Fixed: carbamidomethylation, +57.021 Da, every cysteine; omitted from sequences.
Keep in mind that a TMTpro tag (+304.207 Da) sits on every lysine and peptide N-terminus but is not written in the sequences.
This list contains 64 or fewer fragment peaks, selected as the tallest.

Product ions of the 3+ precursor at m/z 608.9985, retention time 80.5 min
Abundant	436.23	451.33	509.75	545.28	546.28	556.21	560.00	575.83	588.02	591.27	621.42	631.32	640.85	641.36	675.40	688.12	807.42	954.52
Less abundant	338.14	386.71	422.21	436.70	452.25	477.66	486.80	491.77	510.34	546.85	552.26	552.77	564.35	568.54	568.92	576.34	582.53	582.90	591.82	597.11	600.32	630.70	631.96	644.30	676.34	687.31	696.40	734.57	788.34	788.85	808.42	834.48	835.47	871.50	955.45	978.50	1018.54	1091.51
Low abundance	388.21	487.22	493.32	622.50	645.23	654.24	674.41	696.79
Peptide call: ELQPVFYVPGESR (very high, 99%)
Mods: only the fixed ones
Formula: C78[13C]7H130N18[15N]2O24
Calculated mass: 1823.9742 Da
Protein match: Flavin-dependent thymidylate synthase (thyX, A0A291QGQ0)
Position in protein: 108-120
Organism: Streptomyces formicae
Stretches of unproven order: L2-Q3, P9-R13
Fragment ions: y_5 at 545.28, b_7^2+ at 591.27, b_8^2+ at 640.85, b_3 at 675.40, b_6^2+ at 509.75, y_10^2+ at 575.83, y_8 at 954.52, y_7 at 807.42, y_8 isotope at 955.45, b_5 at 871.50, b_8-H2O^2+ at 631.96, y_6 at 644.30, b_3 isotope at 676.34, b_4^2+ at 386.71, y_8^2+ at 477.66, b_7-H2O^2+ at 582.53, b_6 at 1018.54, y_12^2+ at 696.40, y_7 isotope at 808.42, y_6 isotope at 645.23

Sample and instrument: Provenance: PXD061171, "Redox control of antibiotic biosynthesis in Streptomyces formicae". Species of origin: Streptomyces formicae. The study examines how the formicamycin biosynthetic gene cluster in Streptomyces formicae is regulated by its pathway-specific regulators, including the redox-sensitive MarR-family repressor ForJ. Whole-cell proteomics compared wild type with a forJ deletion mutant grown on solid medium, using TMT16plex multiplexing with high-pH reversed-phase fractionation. Sample details: material: whole-cell biomass; medium: SFM agar; time: 5 days growth. Enzymatic digestion was performed using trypsin. These are CID spectra acquired on Orbitrap Eclipse. The fragment scans are low resolution (about ±0.5 m/z).